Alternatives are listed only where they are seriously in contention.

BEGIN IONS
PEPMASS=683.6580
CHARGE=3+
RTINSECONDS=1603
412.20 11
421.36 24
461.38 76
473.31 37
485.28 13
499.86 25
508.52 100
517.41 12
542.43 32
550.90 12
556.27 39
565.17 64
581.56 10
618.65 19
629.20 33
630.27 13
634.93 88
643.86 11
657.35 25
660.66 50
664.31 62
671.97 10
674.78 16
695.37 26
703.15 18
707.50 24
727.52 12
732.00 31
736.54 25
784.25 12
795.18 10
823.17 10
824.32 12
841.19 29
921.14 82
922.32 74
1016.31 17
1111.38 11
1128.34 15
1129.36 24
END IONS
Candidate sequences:
  [TMT6plex]-GDQVSQNGLPAEQGS[Phospho]PR	0.90
Chemical formula: C78[13C]4H135N25[15N]O33P
Calculated mass: 2047.9527 Da
Mass error: -0.3 ppm
Explained intensity: 34%
Bond coverage: 4 of 16
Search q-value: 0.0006
Protein's organism: Mus musculus
Residues the ladder does not order: G1-V4, S5-G8, A11-R17
Ion assignments: 824.32 is y7, 921.14 is y8, 461.38 is y8^2, 629.20 is b4, 508.52 is b8^2, 565.17 is b9^2, 412.20 is y8-98^2, 618.65 is y12-98^2, 630.27 is b4 iso1

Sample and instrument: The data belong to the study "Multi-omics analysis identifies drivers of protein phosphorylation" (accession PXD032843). Source organism: Mus musculus. Urea lysis, reduction/alkylation, Lys-C/trypsin digestion, TMT16plex (heart, kidney) or TMT11plex (liver) labelling with pooled reference channel, Fe-NTA phosphopeptide enrichment; nanoLC on Orbitrap Eclipse/Lumos, SPS-MS3, FAIMS. Conditions of this sample: strain: Collaborative Cross strains (mixed in multiplex); material: liver; treatment: fasted 6 hours; extract: Fe-NTA phosphopeptide enrichment; multiplexed samples: male and female mice of 58 Collaborative Cross strains plus pooled reference. Protease: trypsin. Fragmentation mode: CID. The fragment scans are low resolution (about ±0.5 m/z).